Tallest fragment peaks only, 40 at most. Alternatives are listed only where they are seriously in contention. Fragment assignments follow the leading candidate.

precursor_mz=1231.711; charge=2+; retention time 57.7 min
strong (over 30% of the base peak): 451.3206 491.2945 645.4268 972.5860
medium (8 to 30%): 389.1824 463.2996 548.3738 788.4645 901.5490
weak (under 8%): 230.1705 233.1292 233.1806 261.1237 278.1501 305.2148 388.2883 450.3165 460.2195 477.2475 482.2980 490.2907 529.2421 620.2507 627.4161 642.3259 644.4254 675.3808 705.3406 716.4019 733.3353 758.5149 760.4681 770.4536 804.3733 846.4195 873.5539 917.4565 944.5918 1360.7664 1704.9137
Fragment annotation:
  451.3206 y1
  548.3738 y2
  645.4268 y3
  758.5149 y4
  491.2945 b1
  675.3808 b3
  788.4645 b4
  901.5490 b5
  972.5860 b6
  1360.7664 b9
  1704.9137 b12
  627.4161 y3-18
  770.4536 b4-18
  463.2996 a1
  760.4681 a4
  873.5539 a5
  944.5918 a6
  233.1292 int. PY-28
  261.1237 int. PY
  389.1824 int. PYQ
  460.2195 int. APYQ
  482.2980 int. PSLLA
  620.2507 int. PYQAC[Carbamidomethyl]
  733.3353 int. PYQAC[Carbamidomethyl]L
  305.2148 cleaved tag
Call: [TMTpro]-WPSLLAPYQAC[Carbamidomethyl]LIPPK[TMTpro] [0.99]
Modifications: a TMTpro tag on the N-terminus, carbamidomethylation on C11 and a TMTpro tag on K16 | Calculated monoisotopic mass: 2461.4053 Da | Explained intensity: 91% | Order taken from the database: P2-S3, P7-Q9, A10-L12

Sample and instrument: The sample was obtained from Homo sapiens. Experimental condition: material: cells; health: childhood B cell precursor acute lymphoblastic leukemia; extract: soluble protein after heat treatment; fraction: 56. The protease used was trypsin. Instrument used: Q Exactive HF. Fragmentation used: HCD.